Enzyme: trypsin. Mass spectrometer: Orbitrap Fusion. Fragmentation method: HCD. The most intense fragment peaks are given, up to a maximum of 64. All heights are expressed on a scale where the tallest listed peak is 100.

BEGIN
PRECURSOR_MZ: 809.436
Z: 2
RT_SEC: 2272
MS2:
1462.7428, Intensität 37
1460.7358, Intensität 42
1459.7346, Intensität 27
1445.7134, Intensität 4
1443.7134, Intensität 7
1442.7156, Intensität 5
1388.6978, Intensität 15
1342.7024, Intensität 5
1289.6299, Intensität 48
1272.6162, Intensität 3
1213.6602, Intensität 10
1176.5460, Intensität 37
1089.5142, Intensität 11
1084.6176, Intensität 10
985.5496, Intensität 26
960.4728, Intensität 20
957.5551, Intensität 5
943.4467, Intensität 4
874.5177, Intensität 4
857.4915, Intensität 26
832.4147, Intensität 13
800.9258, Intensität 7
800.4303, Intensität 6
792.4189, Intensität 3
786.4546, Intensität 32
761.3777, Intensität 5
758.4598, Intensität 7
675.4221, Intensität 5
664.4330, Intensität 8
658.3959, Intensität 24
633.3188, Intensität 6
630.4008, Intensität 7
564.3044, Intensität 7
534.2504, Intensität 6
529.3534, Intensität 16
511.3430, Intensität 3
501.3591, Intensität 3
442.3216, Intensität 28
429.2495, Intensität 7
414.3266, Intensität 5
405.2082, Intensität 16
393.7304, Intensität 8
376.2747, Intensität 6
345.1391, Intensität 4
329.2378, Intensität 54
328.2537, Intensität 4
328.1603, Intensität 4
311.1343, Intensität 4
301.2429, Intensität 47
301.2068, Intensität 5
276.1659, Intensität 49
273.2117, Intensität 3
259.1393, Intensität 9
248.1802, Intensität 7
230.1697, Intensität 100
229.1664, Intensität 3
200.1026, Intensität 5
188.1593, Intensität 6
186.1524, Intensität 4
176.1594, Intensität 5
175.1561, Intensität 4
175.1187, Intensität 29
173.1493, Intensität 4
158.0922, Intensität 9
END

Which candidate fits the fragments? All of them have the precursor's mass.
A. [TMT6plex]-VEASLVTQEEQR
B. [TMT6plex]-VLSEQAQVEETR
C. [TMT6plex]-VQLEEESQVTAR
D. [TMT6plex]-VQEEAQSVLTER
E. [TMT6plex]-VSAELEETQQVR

B fits best.

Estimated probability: 99%
Assigned peaks: 175.1187 = y1, 276.1659 = y2, 405.2082 = y3, 534.2504 = y4, 633.3188 = y5, 761.3777 = y6, 832.4147 = y7, 960.4728 = y8, 1089.5142 = y9, 1176.5460 = y10, 1289.6299 = y11, 329.2378 = b1, 442.3216 = b2, 529.3534 = b3, 658.3959 = b4, 786.4546 = b5, 857.4915 = b6, 985.5496 = b7, 1084.6176 = b8, 1213.6602 = b9, 1342.7024 = b10, 158.0922 = y1-NH3, 259.1393 = y2-NH3, 943.4467 = y8-NH3, 511.3430 = b3-H2O, 301.2429 = a1, 414.3266 = a2, 501.3591 = a3, 630.4008 = a4, 758.4598 = a5, 957.5551 = a7, 800.4303 = prec-H2O²⁺, 800.9258 = prec-NH3²⁺, 200.1026 = int(QA), 328.1603 = int(QAQ), 345.1391 = int(SEQ), 230.1697 = cleaved tag